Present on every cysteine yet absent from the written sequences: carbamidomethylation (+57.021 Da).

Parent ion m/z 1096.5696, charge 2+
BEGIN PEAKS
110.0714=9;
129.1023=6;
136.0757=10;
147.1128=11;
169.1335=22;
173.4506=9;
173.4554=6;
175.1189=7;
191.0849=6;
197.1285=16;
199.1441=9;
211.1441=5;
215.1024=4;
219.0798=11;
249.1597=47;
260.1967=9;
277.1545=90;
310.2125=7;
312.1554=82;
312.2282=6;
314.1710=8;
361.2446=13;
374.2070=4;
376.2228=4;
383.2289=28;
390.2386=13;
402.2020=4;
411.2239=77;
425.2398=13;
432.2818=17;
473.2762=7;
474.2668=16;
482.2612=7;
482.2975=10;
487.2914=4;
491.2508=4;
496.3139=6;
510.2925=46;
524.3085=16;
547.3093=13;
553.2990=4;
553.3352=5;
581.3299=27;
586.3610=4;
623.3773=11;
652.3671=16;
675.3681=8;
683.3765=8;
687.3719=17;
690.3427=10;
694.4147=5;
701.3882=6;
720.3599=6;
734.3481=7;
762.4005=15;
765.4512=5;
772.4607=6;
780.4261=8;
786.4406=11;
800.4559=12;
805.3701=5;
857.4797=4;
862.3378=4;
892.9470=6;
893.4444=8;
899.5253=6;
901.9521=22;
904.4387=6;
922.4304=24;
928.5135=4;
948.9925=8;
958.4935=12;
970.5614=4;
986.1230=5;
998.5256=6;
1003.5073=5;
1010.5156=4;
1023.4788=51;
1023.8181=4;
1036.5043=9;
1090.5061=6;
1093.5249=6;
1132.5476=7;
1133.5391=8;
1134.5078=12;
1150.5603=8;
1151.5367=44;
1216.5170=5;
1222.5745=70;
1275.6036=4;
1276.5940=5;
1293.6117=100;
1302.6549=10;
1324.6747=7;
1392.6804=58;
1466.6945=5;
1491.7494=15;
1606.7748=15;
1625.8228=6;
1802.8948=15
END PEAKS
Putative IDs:
  LYLPVDVVAAQTCSQDATIK 99%
PTMs: only the fixed ones
Formula: C96H158N24O32S
Calculated mass: 2191.1195 Da
Precursor error: +2.4 ppm
Matched intensity: 74%
Cleavages seen: 18 of 19
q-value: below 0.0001
Measured neutral mass: 2191.125 Da
Peak annotations: [(129.1023, "y1-H2O"), (136.0757, "imm. Y"), (147.1128, "y1"), (169.1335, "PV-CO internal"), (197.1285, "PV internal"), (199.1441, "VV internal"), (211.1441, "LP internal"), (215.1024, "VD internal"), (249.1597, "a2"), (260.1967, "y2"), (277.1545, "b2"), (310.2125, "LPV internal"), (312.1554, "PVD internal"), (314.1710, "VDV internal"), (361.2446, "y3"), (374.2070, "YLP internal"), (390.2386, "b3"), (411.2239, "PVDV internal"), (425.2398, "LPVD internal"), (432.2818, "y4"), (473.2762, "YLPV internal"), (487.2914, "b4"), (510.2925, "PVDVV internal"), (547.3093, "y5"), (581.3299, "PVDVVA internal"), (586.3610, "b5"), (675.3681, "y6"), (683.3765, "b6-H2O"), (701.3882, "b6"), (762.4005, "y7"), (772.4607, "a7"), (800.4559, "b7"), (892.9470, "y17-H2O++"), (893.4444, "y17-NH3++"), (899.5253, "b8"), (901.9521, "y17++"), (922.4304, "y8"), (958.4935, "y18++"), (970.5614, "b9"), (1023.4788, "y9"), (1134.5078, "y10-NH3"), (1151.5367, "y10"), (1222.5745, "y11"), (1275.6036, "y12-H2O"), (1276.5940, "y12-NH3"), (1293.6117, "y12"), (1392.6804, "y13"), (1491.7494, "y14"), (1606.7748, "y15"), (1802.8948, "y17")]
Another precursor seems to contribute: SMLTEECHLNPYLEEHGIEVVDTDLGER [z=3] - y1 175.1189, b2 219.0798, y4 474.2668, y6 690.3427, y7 805.3701, y8 904.4387, y9 1003.5073, y10 1132.5476, y12 1302.6549

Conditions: Species listed for the study: Sulfurospirillum multivorans and Sulfurospirillum cavolei NBRC 109482. Sample conditions: material: cells; extract: crude extract, short SDS gel cleanup. Proteolytic enzyme: trypsin. Recorded with HCD fragmentation (instrument: Orbitrap Fusion).